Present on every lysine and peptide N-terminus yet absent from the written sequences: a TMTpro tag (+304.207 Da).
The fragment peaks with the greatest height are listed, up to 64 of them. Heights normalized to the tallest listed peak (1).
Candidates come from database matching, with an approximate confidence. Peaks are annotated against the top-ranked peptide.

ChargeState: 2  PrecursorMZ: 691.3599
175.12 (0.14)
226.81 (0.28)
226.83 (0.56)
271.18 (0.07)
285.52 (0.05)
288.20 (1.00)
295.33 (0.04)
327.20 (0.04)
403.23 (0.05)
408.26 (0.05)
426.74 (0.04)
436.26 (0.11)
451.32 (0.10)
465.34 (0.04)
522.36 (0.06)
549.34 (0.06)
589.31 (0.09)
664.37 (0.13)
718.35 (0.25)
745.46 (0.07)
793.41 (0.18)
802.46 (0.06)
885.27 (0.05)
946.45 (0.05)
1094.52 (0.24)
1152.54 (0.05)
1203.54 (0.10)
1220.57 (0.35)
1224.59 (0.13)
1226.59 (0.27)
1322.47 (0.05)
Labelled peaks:
y1: 175.12
y2: 288.20
y3: 403.23
y4: 589.31
y5: 718.35
y7: 946.45
b1: 436.26
b2: 549.34
b3: 664.37
b4: 793.41
b6: 1094.52
y2-NH3: 271.18
a1: 408.26
Peptide candidates:
1. MLDEWDLR, probability 99%
Modified residues: only the fixed ones
Chemical formula: C55[13C]7H97N13[15N]2O18S
Calculated mass: 1380.7032 Da
Error: +1.5 ppm
Matched intensity: 51%
Bond coverage: 7 of 7
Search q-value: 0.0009

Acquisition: Proteolysis: trypsin. Measurements were performed with Orbitrap Fusion Lumos as the instrument.